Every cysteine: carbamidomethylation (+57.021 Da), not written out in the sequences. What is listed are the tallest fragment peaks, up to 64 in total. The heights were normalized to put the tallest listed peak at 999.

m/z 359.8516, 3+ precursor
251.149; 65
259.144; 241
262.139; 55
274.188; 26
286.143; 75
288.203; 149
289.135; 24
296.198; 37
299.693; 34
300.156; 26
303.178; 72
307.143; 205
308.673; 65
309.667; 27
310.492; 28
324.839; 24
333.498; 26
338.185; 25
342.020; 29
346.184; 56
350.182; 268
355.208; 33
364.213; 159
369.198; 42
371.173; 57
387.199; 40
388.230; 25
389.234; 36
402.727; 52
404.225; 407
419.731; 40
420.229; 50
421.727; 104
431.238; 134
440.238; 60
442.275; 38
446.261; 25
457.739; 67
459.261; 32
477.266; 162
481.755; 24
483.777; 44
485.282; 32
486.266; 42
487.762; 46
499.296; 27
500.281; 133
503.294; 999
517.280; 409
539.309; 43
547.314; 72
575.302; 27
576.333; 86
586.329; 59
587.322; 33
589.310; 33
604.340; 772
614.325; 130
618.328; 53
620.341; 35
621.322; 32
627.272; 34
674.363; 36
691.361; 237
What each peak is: 691.361 -> y6; 477.266 -> y4; 431.238 -> y8 2+; 576.333 -> y5; 346.184 -> y6 2+; 262.139 -> y2; 402.727 -> y7 2+; 459.261 -> y4-H2O; 481.755 -> y9 2+
Sequence: DTGLDVSKDK
ID confidence: 0.90
Alternatives: n/a
PTMs: none; Elemental formula: C44H76N12O19; Precursor error: -1.9 ppm; Intensity explained: 13%; Bonds covered: 7 of 9; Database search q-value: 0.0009; Source protein: Chaperone protein DnaK (dnaK, A0AAE6KSK2); Protein positions: 240-249; Species: Myxococcus xanthus; Order taken from the database: S7-K8, D9-K10

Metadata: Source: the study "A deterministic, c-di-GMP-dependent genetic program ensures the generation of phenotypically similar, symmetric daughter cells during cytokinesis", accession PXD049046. The sample was prepared from Myxococcus xanthus. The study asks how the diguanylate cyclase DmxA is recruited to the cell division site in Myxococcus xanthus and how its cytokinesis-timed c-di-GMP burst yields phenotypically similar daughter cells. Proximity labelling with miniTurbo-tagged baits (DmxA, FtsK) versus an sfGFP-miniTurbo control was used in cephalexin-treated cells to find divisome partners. Conditions of this sample: material: cells; treatment: biotin 100 µM and cephalexin 35 µg/ml; time: 4 h; medium: 1% CTT liquid medium; extract: streptavidin enrichment of biotinylated proteins, on-bead tryptic digest. Digestion: trypsin. Which instrument and fragmentation? Orbitrap Exploris 480 and HCD.